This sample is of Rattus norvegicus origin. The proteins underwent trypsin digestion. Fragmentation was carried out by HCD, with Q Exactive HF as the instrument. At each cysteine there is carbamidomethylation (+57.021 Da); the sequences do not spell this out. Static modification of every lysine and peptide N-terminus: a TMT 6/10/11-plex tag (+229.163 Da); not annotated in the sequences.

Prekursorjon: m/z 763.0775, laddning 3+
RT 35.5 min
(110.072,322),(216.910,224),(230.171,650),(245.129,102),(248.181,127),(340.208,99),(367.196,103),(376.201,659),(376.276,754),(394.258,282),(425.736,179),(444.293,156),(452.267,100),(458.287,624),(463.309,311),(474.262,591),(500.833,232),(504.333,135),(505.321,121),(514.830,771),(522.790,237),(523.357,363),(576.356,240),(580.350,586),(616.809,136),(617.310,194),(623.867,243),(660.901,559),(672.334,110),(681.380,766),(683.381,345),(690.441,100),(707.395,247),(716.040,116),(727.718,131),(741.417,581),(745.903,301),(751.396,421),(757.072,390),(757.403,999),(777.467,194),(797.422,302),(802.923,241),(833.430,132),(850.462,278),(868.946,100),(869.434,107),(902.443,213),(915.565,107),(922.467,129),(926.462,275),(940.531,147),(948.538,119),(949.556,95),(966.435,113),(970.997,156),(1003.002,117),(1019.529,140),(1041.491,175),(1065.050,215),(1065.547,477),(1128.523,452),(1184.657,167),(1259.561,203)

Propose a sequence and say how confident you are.
KAEQLMSDENCFK (99%)

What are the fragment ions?
mz,ion
376.276,y1+
683.381,y3+
797.422,y4+
926.462,y5+
1041.491,y6+
1128.523,y7+
1259.561,y8+
394.258,b3++
915.565,b4+
458.287,b4++
514.830,b5++
580.350,b6++
623.867,b7++
681.380,b8++
745.903,b9++
802.923,b10++
757.072,p-H2O+++
757.403,p-NH3+++
230.171,cleaved tag

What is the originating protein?
Paired amphipathic helix protein Sin3a (Sin3a, D3ZBP2), residues 1054 to 1066; the same sequence is also encoded elsewhere (other genes: 1).

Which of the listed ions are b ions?
b3, b4, b5, b6, b7, b8, b9 and b10.

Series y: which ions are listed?
y1, y3, y4, y5, y6, y7 and y8.